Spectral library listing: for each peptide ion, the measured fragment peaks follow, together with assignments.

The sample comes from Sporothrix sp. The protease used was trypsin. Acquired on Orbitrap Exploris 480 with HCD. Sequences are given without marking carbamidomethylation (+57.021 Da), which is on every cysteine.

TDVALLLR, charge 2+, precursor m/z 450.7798
```
mass=120.0808, height=94
mass=129.0664, height=23
mass=129.1022, height=100
mass=130.0863, height=41
mass=136.0757, height=69
mass=143.1175, height=30
mass=147.1130, height=55
mass=157.0972, height=58
mass=158.0557, height=27
mass=171.1123, height=26
mass=173.1289, height=31
mass=175.1188, height=95 y1
mass=182.0820, height=19
mass=183.1135, height=19
mass=183.1499, height=20
mass=196.1453, height=17
mass=197.1288, height=17
mass=201.1241, height=18
mass=215.1402, height=21
mass=217.0809, height=45 b2
mass=217.1347, height=20
mass=222.1243, height=23
mass=226.1192, height=27
mass=229.1552, height=35
mass=244.1666, height=21
mass=260.1978, height=21
mass=288.2041, height=24 y2
mass=291.6897, height=19
mass=316.1509, height=29 b3
mass=364.0232, height=28
mass=401.2896, height=23 y3
mass=502.3345, height=37
mass=514.3728, height=24 y4
mass=575.3281, height=24
mass=582.3741, height=28
mass=585.4091, height=61 y5
mass=630.3964, height=28
mass=674.4106, height=25
mass=684.4784, height=27 y6
mass=802.4688, height=74
```
Chance of being right: 99%